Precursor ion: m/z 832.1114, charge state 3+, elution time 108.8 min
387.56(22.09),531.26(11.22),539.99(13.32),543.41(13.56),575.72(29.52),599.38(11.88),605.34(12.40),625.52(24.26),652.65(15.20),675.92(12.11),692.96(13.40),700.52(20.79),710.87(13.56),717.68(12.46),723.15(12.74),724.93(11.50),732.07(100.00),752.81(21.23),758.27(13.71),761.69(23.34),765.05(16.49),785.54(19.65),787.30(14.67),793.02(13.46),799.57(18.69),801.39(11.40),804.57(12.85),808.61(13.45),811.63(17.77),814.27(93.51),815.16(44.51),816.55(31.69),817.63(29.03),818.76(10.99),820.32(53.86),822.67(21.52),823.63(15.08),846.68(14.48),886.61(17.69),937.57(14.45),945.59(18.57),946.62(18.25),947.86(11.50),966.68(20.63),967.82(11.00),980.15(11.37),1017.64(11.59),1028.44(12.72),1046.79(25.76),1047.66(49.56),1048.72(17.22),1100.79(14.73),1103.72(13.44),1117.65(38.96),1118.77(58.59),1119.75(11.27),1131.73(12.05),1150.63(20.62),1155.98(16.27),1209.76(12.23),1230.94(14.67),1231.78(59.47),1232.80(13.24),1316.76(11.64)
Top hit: ADRYVPYTIAVNGTSTPILSDLK
Conf.: secure, 99%
Runners-up: -
Modifications: none
Elemental formula: C112H180N28O36
Calculated mass: 2493.3115 Da
Cleavages seen: 9 of 22
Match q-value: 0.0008
Protein: 65 kDa membrane protein (NWMN_1872, A6QIG2)
Residues: 372-394
Residues the ladder does not order: A1-V5, P6-T8, I9-A10, P17-K23
Peak labels:
605.34 b5
625.52 b11^2
710.87 b13^2
761.69 b14^2
765.05 y15^2
785.54 y7
886.61 y8
945.59 y18^2
966.68 b8
967.82 b8+i
1131.73 y11
1150.63 b10
1231.78 b11-18
1232.80 b11-18+i

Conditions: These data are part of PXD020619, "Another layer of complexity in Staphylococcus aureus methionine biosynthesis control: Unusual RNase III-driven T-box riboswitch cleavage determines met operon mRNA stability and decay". The sample material stems from Staphylococcus aureus subsp. aureus str. Newman. enzyme=trypsin. The method of fragmentation was CID. Fragments were measured at unit resolution, so match them within 0.5 m/z.